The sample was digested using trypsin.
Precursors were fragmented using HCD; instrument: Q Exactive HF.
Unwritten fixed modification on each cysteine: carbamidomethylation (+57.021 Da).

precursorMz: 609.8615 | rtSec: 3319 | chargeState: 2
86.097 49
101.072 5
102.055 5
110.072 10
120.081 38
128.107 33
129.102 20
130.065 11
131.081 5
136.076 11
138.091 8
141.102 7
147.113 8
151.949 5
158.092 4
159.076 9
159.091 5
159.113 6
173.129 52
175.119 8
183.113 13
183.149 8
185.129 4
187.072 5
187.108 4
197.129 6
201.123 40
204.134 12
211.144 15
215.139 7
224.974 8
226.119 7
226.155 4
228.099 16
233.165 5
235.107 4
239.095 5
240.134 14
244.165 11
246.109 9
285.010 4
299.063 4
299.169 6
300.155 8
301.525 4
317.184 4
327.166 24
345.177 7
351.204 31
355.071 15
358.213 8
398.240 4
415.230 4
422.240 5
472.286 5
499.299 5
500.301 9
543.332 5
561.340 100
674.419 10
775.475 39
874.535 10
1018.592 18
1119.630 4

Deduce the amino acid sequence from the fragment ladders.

Neutral precursor mass: 1217.708 Da, from m/z 609.8615 at charge 2+.

y ladder from the C-terminus, baseline water + proton = 19.018:
y1 147.113: +128.095 = K
y2 204.134: +57.021 = G
y3 351.204: +147.070 = F
y5 561.340: +210.136 = possibly L/I + P
y6 674.419: +113.079 = L/I
y7 775.475: +101.056 = T
y8 874.535: +99.060 = V
y10 1018.592: +144.057 = possibly G + S
y11 1119.630: +101.038 = T
MH+ minus the last y ion: 99.09 = V

Beginning at a proton (1.007), read the b ions from the N-terminus:
b2 201.123: +200.116 = possibly L/I + S, or T + V
b4 345.177: +144.054 = possibly G + S

That gives VT<gap 144.054>VTL<gap 210.136>FGK; these steps do not settle the rest. Mass does not tell L from I, so L stands for either.

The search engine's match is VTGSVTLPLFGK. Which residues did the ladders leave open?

Gap 144.054 -> GS (144.053)
Gap 210.136 -> PL (210.137)
Calculated mass 1217.702 Da; observed 1217.708 Da.

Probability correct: 99%
Ions assigned:
m/z 86.097: L/I immonium
m/z 120.081: F immonium
m/z 129.102: y1-H2O
m/z 131.081: internal-TG-CO
m/z 147.113: y1
m/z 159.076: internal-TG
m/z 173.129: a2
m/z 183.113: b2-H2O
m/z 183.149: internal-LP-CO
m/z 187.108: y2-NH3
m/z 197.129: internal-TL-H2O
m/z 201.123: b2
m/z 204.134: y2
m/z 211.144: internal-LP
m/z 215.139: internal-TL
m/z 228.099: internal-TGS-H2O
m/z 240.134: b3-H2O
m/z 246.109: internal-TGS
m/z 317.184: a4
m/z 327.166: b4-H2O
m/z 345.177: b4
m/z 351.204: y3
m/z 358.213: internal-PLF
m/z 472.286: y9-H2O++
m/z 561.340: y5
m/z 674.419: y6
m/z 775.475: y7
m/z 874.535: y8
m/z 1018.592: y10
m/z 1119.630: y11